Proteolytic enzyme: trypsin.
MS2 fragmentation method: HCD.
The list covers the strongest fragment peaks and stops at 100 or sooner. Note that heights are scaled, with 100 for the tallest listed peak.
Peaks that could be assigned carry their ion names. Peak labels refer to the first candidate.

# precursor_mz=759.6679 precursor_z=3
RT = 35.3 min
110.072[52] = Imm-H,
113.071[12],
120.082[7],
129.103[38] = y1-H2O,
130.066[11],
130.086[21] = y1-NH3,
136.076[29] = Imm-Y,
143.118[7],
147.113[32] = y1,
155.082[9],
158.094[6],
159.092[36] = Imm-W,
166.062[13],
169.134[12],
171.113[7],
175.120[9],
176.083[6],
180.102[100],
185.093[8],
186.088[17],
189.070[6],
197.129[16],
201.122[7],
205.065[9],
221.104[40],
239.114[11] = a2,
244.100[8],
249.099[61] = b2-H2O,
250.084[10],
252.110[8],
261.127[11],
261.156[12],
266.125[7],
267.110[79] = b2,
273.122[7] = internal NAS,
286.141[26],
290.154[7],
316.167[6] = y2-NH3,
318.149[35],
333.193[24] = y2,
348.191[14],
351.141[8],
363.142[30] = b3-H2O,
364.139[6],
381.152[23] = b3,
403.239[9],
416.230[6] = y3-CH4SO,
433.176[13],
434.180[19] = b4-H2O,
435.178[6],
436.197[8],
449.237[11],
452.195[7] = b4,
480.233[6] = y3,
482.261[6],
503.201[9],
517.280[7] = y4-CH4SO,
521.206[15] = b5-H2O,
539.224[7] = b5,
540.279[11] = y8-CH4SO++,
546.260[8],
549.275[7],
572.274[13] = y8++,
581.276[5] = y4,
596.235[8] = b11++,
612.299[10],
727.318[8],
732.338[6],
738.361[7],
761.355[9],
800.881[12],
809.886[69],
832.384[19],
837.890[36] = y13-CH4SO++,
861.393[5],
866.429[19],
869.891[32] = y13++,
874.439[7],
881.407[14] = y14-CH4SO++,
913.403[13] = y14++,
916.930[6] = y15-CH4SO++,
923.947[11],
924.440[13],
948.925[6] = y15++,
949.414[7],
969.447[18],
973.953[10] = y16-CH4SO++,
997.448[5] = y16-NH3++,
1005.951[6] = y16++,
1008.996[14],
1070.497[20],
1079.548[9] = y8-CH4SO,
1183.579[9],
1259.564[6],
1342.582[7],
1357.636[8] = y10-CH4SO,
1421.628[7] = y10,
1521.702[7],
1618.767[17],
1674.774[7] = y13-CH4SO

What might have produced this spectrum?
EHNASPGYYDGRYWTM[+15.9949]WK
Certainty: secure
Probably mixed in: IM[+15.9949]GLDLPSGGHLTHGYYTSGGK, charge 3, m/z 759.70; its peaks: b2 261.127, y3 261.156, b3 318.149, y4 348.191, y5 449.237, b5 546.260, y6 612.299, y8 832.384, y9 969.447, y10 1070.497, y11 1183.579, y16 1618.767